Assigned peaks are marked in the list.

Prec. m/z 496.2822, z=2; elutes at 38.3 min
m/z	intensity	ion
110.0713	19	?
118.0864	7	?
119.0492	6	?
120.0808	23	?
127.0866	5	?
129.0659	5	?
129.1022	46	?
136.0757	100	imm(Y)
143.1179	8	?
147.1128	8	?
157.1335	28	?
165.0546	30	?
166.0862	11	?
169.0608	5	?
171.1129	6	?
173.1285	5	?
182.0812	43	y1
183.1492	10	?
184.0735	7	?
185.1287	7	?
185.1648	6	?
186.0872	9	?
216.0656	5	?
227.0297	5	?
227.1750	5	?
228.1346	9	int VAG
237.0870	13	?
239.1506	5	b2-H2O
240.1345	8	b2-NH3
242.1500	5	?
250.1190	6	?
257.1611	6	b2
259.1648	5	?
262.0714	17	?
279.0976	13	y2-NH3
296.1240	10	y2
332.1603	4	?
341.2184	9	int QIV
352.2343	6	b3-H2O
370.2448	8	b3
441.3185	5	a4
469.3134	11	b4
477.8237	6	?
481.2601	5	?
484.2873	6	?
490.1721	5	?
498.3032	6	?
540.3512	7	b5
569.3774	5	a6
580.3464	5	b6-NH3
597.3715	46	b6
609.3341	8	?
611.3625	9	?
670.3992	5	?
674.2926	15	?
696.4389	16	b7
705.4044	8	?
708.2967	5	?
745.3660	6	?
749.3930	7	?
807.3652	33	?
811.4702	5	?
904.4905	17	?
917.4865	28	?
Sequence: KQIVAGVNY (0.99)
Formula: C45H74N12O13
Theoretical neutral mass: 990.5498 Da
Mass error: +0.0 ppm
Share of listed intensity explained: 39%
Protein: Cystatin-C (CST3, P01034)
Residues: 80-88
Protein's organism: Homo sapiens
Precursor neutral mass: 990.550 Da

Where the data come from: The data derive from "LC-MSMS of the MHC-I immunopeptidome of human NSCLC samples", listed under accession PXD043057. The sample was obtained from Homo sapiens. The sample: material: lung tumor tissue; clinical group: non-small cell lung carcinoma; extract: MHC class I immunoprecipitation (W6/32), eluted peptides. Enzyme: none (no digestion step). Tandem mass spectra were obtained on orbitrap.